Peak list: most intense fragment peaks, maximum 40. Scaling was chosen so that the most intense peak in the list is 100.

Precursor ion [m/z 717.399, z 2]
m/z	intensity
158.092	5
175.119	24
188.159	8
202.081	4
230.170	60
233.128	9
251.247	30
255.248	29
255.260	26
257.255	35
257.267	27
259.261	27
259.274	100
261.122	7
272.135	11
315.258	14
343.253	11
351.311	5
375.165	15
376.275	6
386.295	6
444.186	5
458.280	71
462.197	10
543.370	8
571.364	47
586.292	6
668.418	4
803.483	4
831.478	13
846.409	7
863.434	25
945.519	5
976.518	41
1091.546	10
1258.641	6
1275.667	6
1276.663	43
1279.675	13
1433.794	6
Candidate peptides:
- [TMT6plex]-LDLPYNSLNR 99%
Modifications: a TMT 6/10/11-plex tag on the N-terminus
Molecular formula: C61[13C]4H105N16[15N]O19
Monoisotopic mass: 1432.7877 Da
Share of listed intensity explained: 50%
Bond coverage: 7 of 9
Precursor neutral mass: 1432.783 Da
Order not fixed by the main ion series: S7-N9
Fragment ions:
158.092 y1-NH3
175.119 y1
230.170 tag ion
272.135 y2-NH3
315.258 a1
343.253 b1
375.165 internal PYN
458.280 b2
462.197 internal PYNS
543.370 a3
571.364 b3
586.292 y5-NH3
668.418 b4
803.483 a5
831.478 b5
846.409 y7-NH3
863.434 y7
945.519 b6
976.518 y8
1091.546 y9
1433.794 prec

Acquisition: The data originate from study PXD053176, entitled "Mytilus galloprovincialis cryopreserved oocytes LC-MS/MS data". The biological material was derived from Mytilus galloprovincialis. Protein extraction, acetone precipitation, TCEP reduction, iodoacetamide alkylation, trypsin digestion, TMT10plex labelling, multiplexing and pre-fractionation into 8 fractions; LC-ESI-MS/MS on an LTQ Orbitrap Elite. Sample details: material: oocytes; multiplexed conditions: seawater control, DMSO 1.5 M, ethylene glycol 1.5 M, each cryoprotectant with flash freezing or monitored slow freezing; fraction: 5. Protein digestion was performed with trypsin. What were the spectra measured on? LTQ Orbitrap Elite.